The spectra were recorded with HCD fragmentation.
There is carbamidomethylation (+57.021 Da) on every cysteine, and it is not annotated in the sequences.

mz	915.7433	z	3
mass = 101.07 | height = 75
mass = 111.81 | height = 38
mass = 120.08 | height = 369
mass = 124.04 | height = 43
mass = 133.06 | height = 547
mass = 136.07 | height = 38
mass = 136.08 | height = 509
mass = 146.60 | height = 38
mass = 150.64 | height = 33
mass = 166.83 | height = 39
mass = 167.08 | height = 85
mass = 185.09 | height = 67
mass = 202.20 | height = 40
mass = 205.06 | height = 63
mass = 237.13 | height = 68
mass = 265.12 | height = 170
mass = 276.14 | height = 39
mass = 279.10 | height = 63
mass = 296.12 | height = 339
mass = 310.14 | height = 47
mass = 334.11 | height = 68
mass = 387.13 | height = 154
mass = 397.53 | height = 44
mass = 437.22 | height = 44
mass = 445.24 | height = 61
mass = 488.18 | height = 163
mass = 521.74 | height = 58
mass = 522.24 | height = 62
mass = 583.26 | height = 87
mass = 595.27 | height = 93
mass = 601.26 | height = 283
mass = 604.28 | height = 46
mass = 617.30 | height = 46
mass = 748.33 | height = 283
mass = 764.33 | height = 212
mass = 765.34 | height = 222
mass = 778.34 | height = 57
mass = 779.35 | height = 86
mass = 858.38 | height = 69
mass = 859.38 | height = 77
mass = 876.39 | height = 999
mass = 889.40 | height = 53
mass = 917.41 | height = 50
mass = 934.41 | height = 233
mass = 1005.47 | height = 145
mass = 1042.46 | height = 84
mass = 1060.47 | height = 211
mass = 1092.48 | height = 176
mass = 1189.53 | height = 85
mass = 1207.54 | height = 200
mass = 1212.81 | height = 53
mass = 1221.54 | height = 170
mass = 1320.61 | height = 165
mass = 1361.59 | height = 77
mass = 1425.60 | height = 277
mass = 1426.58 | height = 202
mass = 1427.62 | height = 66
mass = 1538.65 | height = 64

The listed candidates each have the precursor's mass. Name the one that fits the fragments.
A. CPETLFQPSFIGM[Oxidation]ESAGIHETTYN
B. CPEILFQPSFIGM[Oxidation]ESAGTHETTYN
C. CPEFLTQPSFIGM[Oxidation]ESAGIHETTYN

A: CPETLFQPSFIGM[Oxidation]ESAGIHETTYN. b and y ions that find a matching peak: 17 for A, 4 for B and 15 for C.

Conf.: confident
Marked peaks: immonium Q at 101.07, immonium F at 120.08, y(1) at 133.06, immonium Y at 136.08, int(PS-H2O) at 167.08, int(PS) at 185.09, int(GM[Oxidation]) at 205.06, int(TY) at 265.12, int(FQ) at 276.14, y(2)-NH3 at 279.10, y(2) at 296.12, int(GM[Oxidation]E) at 334.11, b(3) at 387.13, int(PSFI) at 445.24, b(4) at 488.18, b(5)-H2O at 583.26, b(5) at 601.26, b(6) at 748.33, y(6) at 764.33, b(7)-H2O at 858.38, b(7)-NH3 at 859.38, b(7) at 876.39, y(8)-NH3 at 917.41, y(8) at 934.41, y(9) at 1005.47, b(9)-H2O at 1042.46, b(9) at 1060.47, y(10) at 1092.48, b(10)-H2O at 1189.53, b(10) at 1207.54, y(11) at 1221.54, b(11) at 1320.61, y(13)-CH4SO at 1361.59, y(13) at 1425.60, y(14) at 1538.65